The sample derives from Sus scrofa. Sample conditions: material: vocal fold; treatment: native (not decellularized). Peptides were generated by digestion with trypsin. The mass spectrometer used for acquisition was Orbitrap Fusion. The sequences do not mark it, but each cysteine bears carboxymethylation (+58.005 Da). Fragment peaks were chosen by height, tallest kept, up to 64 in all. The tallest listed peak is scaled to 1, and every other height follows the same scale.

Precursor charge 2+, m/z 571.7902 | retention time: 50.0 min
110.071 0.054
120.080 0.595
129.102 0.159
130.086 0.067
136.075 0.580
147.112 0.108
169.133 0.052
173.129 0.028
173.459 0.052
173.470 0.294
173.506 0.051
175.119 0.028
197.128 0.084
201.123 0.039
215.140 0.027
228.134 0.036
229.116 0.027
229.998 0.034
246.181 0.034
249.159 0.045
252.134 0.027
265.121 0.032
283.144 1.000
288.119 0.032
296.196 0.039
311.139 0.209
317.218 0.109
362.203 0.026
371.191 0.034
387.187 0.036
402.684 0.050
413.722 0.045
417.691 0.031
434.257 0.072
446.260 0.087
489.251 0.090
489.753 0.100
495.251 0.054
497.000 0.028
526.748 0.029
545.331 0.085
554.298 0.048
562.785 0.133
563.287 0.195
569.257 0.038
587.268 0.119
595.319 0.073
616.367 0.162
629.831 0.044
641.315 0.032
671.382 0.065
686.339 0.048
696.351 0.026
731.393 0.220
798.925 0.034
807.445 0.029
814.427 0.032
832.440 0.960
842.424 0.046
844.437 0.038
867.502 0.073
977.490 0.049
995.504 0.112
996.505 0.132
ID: FYTDAVEAVK [99%]
Elemental formula: C53H79N11O17; Mass error: +0.3 ppm; Explained intensity: 70%; Cleavages seen: 9 of 9; Observed mass: 1141.566 Da
Peak annotations:
110.071 0.054 <n/a>
120.080 0.595 <imm. F>
129.102 0.159 <y1-H2O>
130.086 0.067 <y1-NH3>
136.075 0.580 <imm. Y>
147.112 0.108 <y1>
169.133 0.052 <n/a>
173.129 0.028 <n/a>
173.459 0.052 <n/a>
173.470 0.294 <n/a>
173.506 0.051 <n/a>
175.119 0.028 <n/a>
197.128 0.084 <n/a>
201.123 0.039 <n/a>
215.140 0.027 <n/a>
228.134 0.036 <n/a>
229.116 0.027 <n/a>
229.998 0.034 <n/a>
246.181 0.034 <y2>
249.159 0.045 <n/a>
252.134 0.027 <n/a>
265.121 0.032 <n/a>
283.144 1.000 <a2>
288.119 0.032 <int TDA>
296.196 0.039 <n/a>
311.139 0.209 <b2>
317.218 0.109 <y3>
362.203 0.026 <n/a>
371.191 0.034 <int AVEA>
387.187 0.036 <int TDAV>
402.684 0.050 <n/a>
413.722 0.045 <n/a>
417.691 0.031 <n/a>
434.257 0.072 <n/a>
446.260 0.087 <y4>
489.251 0.090 <y9-H2O^2>
489.753 0.100 <y9-H2O^2 iso1>
495.251 0.054 <n/a>
497.000 0.028 <n/a>
526.748 0.029 <n/a>
545.331 0.085 <y5>
554.298 0.048 <n/a>
562.785 0.133 <precursor-H2O^2>
563.287 0.195 <n/a>
569.257 0.038 <n/a>
587.268 0.119 <n/a>
595.319 0.073 <n/a>
616.367 0.162 <y6>
629.831 0.044 <n/a>
641.315 0.032 <n/a>
671.382 0.065 <n/a>
686.339 0.048 <n/a>
696.351 0.026 <n/a>
731.393 0.220 <y7>
798.925 0.034 <n/a>
807.445 0.029 <n/a>
814.427 0.032 <y8-H2O>
832.440 0.960 <y8>
842.424 0.046 <n/a>
844.437 0.038 <n/a>
867.502 0.073 <n/a>
977.490 0.049 <y9-H2O>
995.504 0.112 <y9>
996.505 0.132 <y9 iso1>